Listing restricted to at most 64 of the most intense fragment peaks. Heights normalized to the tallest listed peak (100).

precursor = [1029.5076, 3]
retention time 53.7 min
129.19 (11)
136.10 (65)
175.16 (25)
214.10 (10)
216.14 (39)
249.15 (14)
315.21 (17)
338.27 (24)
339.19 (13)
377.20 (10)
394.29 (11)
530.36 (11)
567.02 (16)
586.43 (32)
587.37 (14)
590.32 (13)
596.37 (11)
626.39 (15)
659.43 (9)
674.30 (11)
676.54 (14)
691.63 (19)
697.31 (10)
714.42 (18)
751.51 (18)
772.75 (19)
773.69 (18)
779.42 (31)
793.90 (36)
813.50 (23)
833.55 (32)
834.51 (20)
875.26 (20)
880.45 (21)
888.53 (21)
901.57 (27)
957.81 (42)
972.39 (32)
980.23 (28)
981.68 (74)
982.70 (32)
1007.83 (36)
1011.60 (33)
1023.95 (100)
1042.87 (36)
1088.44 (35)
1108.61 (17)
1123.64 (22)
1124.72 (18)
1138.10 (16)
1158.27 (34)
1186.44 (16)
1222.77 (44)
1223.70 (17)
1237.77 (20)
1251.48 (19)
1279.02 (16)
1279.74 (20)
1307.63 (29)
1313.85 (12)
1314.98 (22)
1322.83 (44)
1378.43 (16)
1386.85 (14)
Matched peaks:
175.16 → y1 +R
530.36 → y4 +AQR
659.43 → y5 +E
751.51 → y13²⁺
880.45 → y15²⁺ +EE
1158.27 → y20²⁺
1222.77 → y21²⁺ +E
1322.83 → y23²⁺ +SL
1386.85 → y24²⁺ +Q
957.81 → y25³⁺ +V
216.14 → b2 +SQ
315.21 → b3 +V
1314.98 → b24²⁺
626.39 → b6-NH3
980.23 → y17²⁺ or b18²⁺
1279.02 → b23²⁺ or y22²⁺
1023.95 → precursor-H2O³⁺
Match: SQVQSLEQEVAQEEGTSQALREEAQRR
Posterior probability: 99%
Other contenders: none in contention
PTMs: none | Calculated mass: 3085.5024 Da | Precursor error: -0.5 ppm | Share of listed intensity explained: 32% | Bonds covered: 11 of 26 | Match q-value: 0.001 | Measured neutral mass: 3085.501 Da | Residues the ladder does not order: S1-Q2, S5-L6, Q8-Q12, G15-E22, Q25-R26

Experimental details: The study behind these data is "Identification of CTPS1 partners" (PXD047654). Organism(s): Homo sapiens. The study asks which proteins associate with the CTP synthetase CTPS1. GFP-tagged CTPS1 or GFP alone was stably expressed in CTPS1-knockout HEK293T cells and pulled down with anti-GFP beads for interactor identification by LC-MS/MS, with four independent samples per bait. Digestion protease: trypsin. Precursors were fragmented using HCD; instrument: Orbitrap Fusion. The fragment scans are low resolution (about ±0.5 m/z).